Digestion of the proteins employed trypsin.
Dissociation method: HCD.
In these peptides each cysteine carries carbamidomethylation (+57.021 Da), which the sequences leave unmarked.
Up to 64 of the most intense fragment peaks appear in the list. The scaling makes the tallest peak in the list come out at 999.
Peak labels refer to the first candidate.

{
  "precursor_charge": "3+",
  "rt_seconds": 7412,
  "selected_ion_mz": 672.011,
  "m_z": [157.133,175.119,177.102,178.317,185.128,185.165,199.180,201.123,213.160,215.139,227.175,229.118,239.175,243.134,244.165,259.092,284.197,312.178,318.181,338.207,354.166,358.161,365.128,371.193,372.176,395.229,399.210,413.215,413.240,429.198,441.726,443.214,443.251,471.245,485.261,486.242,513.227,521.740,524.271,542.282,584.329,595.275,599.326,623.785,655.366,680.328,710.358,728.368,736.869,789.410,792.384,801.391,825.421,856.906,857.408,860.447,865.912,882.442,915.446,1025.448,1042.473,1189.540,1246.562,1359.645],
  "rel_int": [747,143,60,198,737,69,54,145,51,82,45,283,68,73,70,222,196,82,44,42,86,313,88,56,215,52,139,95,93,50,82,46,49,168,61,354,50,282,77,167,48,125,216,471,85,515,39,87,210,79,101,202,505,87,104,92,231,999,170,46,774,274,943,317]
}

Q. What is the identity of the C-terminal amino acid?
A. R = arginine.

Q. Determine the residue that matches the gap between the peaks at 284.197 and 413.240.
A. The peaks are 129.043 apart, matching glutamate (E) with residue mass 129.043.

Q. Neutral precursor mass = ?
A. (m/z − 1.00728) × 3 = 2013.011 Da.

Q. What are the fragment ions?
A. 175.119: y1, 312.178: y2, 399.210: y3, 486.242: y4, 599.326: y5, 728.368: y6, 825.421: y7, 413.215: y7^2+, 882.442: y8, 441.726: y8^2+, 1042.473: y9, 521.740: y9^2+, 1189.540: y10, 595.275: y10^2+, 1246.562: y11, 623.785: y11^2+, 1359.645: y12, 680.328: y12^2+, 736.869: y13^2+, 801.391: y14^2+, 865.912: y15^2+, 915.446: y16^2+, 185.128: b2, 284.197: b3, 413.240: b4, 542.282: b5, 655.366: b6, 710.358: y6-18, 1025.448: y9-17, 513.227: y9-17^2+, 792.384: y14-18^2+, 856.906: y15-18^2+, 395.229: b4-18, 524.271: b5-18, 157.133: a2, 185.165: int. LV-28, 199.180: int. IL-28, 201.123: int. LS, 213.160: int. LV, 215.139: int. EI-28, 227.175: int. IL, 229.118: int. VE, 243.134: int. EI, 259.092: int. EE, 318.181: int. LGF, 354.166: int. EEI-18, 358.161: int. VEE, 365.128: int. GFC, 372.176: int. EEI, 471.245: int. LVEE, 485.261: int. EEIL, 857.408: y15-18^2+ isotope

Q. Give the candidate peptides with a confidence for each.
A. ALVEEILGFCGPELSSHR
Chance of being right: 0.90
Lower-ranked matches: none

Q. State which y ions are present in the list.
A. y1, y2, y3, y4, y5, y6, y7, y8, y9, y10, y11, y12, y13, y14, y15 and y16.

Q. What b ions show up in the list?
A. b2, b3, b4, b5 and b6.

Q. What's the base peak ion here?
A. m/z 882.442 is assigned as y8, that is, the last 8 residues (GPELSSHR), charge 1+.